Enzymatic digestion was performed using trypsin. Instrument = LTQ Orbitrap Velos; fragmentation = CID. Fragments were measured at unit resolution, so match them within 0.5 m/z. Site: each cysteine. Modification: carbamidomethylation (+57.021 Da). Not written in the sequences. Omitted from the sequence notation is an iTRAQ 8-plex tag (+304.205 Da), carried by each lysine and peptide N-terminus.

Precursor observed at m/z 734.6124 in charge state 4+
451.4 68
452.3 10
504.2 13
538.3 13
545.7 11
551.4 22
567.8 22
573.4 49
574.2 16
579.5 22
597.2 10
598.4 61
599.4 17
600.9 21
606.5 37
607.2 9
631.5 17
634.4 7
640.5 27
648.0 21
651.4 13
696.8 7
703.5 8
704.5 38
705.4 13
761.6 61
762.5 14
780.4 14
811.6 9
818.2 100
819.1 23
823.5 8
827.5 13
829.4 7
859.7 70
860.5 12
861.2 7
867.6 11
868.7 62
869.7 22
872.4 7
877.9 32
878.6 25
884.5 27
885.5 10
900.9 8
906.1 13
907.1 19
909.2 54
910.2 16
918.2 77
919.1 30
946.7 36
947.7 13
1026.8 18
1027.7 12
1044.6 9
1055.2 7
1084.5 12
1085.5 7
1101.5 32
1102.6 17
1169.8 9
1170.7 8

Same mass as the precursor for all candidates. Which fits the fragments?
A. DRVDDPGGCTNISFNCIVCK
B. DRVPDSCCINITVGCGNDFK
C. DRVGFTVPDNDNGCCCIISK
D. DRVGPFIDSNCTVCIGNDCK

B, i.e. DRVPDSCCINITVGCGNDFK. b and y ion matches: 3 for A, 20 for B, 7 for C and 6 for D.

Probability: 99%
Fragment annotation: b11²⁺ (818.2), b13²⁺ (918.2), y1 (451.4), b12²⁺ (868.7), y2 (598.4), b10²⁺ (761.6), b13-H2O²⁺ (909.2), b9²⁺ (704.5), b14²⁺ (946.7), y7 (1101.5), y5 (884.5), y7²⁺ (551.4), b7²⁺ (567.8), y8²⁺ (600.9), b8²⁺ (648.0), b15²⁺ (1026.8), y7 isotope (1102.6), y2 isotope (599.4), y9²⁺ (651.4), y4 (827.5), y7-NH3 (1084.5), y5-NH3 (867.6), y5 isotope (885.5), y1 isotope (452.3), b18²⁺ (1169.8), y6 (1044.6), y7-NH3 isotope (1085.5), b16²⁺ (1055.2)